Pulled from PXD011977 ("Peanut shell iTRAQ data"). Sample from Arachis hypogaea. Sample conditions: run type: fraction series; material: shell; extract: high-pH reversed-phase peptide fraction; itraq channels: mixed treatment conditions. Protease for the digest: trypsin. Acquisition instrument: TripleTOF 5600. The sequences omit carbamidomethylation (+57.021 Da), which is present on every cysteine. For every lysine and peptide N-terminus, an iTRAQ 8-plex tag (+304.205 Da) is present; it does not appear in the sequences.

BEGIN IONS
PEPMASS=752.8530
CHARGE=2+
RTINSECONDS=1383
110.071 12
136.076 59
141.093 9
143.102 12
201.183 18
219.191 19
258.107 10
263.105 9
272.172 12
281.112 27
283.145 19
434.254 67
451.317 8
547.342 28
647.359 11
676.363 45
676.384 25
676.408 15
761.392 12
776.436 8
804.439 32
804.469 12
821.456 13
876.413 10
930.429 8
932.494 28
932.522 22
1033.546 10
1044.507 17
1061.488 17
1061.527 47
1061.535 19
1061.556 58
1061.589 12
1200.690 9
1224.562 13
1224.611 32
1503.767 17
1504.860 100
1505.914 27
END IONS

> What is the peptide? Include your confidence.
* ELEQQEYFD (0.99)

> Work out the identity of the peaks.
m/z 434.254: b1
m/z 136.076: Y immonium
m/z 804.439: b4
m/z 1224.611: b7
m/z 932.494: b5
m/z 547.342: b2
m/z 281.112: y2
m/z 676.384: b3
m/z 1061.535: b6
m/z 1044.507: b6-NH3
m/z 1033.546: a6
m/z 263.105: y2-H2O

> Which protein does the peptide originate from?
STI1 domain-containing protein (Ahy_A01g002740, A0A445ER99), residues 384 to 392; the same sequence is also encoded elsewhere (other genes: 1).